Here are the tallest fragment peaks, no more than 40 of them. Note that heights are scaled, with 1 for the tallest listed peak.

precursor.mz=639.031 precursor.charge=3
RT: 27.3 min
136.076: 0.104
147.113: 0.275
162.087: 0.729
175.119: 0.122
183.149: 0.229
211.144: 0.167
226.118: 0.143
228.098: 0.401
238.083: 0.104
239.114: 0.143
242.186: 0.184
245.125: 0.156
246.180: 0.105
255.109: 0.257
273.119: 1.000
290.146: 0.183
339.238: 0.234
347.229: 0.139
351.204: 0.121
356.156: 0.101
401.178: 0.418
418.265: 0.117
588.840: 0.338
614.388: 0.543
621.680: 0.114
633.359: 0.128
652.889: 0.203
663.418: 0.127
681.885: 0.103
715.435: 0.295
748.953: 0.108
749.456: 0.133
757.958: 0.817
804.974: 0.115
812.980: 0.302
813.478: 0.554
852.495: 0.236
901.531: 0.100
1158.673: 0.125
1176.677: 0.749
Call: (cam)-SQQPLKPQVHTPVATVK
P(correct): 0.75
Next best: none found
Annotation: 147.113 [y1], 183.149 [internal PL-CO], 211.144 [internal PL], 226.118 [internal QP], 239.114 [internal HT], 242.186 [internal LK], 245.125 [a2], 246.180 [y2], 255.109 [b2-H2O], 273.119 [b2], 339.238 [internal PLK], 347.229 [y3], 401.178 [b3], 418.265 [y4], 588.840 [y11(2+)], 614.388 [y6], 633.359 [p-NH3(3+)], 652.889 [y12(2+)], 663.418 [internal PLKPQV], 715.435 [y7], 748.953 [y14-H2O(2+)], 749.456 [y14-H2O(2+) iso1], 757.958 [y14(2+)], 812.980 [y15-H2O(2+)], 813.478 [y15-NH3(2+)], 852.495 [y8], 1158.673 [y11-H2O], 1176.677 [y11]

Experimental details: Sample: Homo sapiens. The sample: strain: HepG2; material: cells; genotype: overexpression of Flag/SBP-tagged PHF2; extract: anti-Flag affinity pull-down; treatment: bait: Flag/SBP-PHF2. Peptides were generated by digestion with trypsin. Which instrument and fragmentation? Q Exactive and HCD.